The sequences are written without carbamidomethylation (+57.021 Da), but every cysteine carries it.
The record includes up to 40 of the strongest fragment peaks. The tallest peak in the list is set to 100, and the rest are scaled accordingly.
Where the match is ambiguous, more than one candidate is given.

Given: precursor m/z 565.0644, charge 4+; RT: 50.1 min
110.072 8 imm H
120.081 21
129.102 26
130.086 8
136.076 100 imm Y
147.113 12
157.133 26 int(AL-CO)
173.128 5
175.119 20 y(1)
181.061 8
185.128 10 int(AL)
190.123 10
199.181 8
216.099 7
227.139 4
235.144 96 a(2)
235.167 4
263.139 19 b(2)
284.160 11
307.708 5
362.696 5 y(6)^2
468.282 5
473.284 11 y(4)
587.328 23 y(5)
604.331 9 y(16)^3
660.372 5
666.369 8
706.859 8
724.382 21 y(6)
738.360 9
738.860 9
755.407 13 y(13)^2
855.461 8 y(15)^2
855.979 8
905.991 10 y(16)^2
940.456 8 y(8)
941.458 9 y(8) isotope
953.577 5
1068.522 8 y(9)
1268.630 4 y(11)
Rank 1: YVALTSLLKTVQTDHNAVQR
Estimated probability: 99%
Other possibilities: none in contention
Modifications: none | Bonds covered: 11 of 19 | Protein match: AP-1 complex subunit gamma-1 (AP1G1, O43747) | Protein positions: 326-345 | Taxon: Homo sapiens | Order not fixed by the main ion series: Y1-V2, A3-L4, S6-L7, L8-K9, T10-V11, T13-D14, A17-Q19

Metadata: Source species: Homo sapiens. The peptides result from digestion with trypsin. Fragmentation: HCD.